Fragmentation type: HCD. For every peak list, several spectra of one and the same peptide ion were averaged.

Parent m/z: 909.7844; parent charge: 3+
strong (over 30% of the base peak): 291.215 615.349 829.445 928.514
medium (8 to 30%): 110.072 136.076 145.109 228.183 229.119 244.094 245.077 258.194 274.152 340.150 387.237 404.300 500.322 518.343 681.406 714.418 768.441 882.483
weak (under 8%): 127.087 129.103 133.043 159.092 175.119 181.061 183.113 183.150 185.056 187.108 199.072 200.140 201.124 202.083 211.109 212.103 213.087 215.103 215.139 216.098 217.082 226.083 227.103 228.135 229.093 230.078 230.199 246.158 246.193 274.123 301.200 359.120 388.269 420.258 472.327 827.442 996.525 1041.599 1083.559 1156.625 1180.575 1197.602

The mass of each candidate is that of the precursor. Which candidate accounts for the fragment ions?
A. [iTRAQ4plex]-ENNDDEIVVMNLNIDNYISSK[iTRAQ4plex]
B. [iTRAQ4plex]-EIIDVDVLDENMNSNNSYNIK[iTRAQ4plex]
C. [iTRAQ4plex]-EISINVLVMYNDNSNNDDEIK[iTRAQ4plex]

B, which is [iTRAQ4plex]-EIIDVDVLDENMNSNNSYNIK[iTRAQ4plex]. The counts of b and y ions that match are 4 for A, 18 for B and 4 for C.

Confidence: confident
Peak labels: 291.215 is y1+; 404.300 is y2+; 518.343 is y3+; 681.406 is y4+; 768.441 is y5+; 882.483 is y6+; 996.525 is y7+; 1083.559 is y8+; 1197.602 is y9+; 274.152 is b1+; 387.237 is b2+; 500.322 is b3+; 615.349 is b4+; 714.418 is b5+; 829.445 is b6+; 928.514 is b7+; 1041.599 is b8+; 1156.625 is b9+; 1180.575 is y9-NH3+; 246.158 is a1+; 472.327 is a3+; 187.108 is DV-CO internal; 200.140 is NI-CO internal; 201.124 is ID-CO internal; 202.083 is NS internal; 215.103 is DV internal; 216.098 is EN-CO internal; 217.082 is DE-CO internal; 226.083 is EN-H2O internal; 228.135 is NI internal; 229.093 is NN internal; 229.119 is ID internal; 244.094 is EN internal; 245.077 is DE internal; 359.120 is DEN internal; 136.076 is Imm-Y; 145.109 is cleaved tag